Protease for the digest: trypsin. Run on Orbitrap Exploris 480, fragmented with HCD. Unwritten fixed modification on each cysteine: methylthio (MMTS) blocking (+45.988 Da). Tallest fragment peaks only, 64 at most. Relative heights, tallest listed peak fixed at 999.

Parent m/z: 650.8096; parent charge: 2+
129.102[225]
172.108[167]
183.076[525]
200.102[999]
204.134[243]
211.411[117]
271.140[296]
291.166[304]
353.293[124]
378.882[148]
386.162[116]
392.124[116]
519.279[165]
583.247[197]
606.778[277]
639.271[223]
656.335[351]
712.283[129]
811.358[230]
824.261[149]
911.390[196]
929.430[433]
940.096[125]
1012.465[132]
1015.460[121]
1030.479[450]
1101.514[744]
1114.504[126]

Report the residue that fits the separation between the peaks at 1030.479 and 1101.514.
gap=71.035; residue=alanine (A); residue mass=71.037

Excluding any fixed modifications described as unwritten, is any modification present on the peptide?
No modifications to list.

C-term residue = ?
It is lysine (K).

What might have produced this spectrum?
AQATGSEHEVSGK - 0.99

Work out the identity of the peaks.
y1-H2O 129.10, a2 172.11, b2-NH3 183.08, b2 200.10, y2 204.13, b3 271.14, y3 291.17, y5 519.28, y12-NH3 2+ 606.78, y6 656.34, b9 911.39, y9 929.43, y10-H2O 1012.47, y10 1030.48, y11 1101.51

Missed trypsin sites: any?
No, none.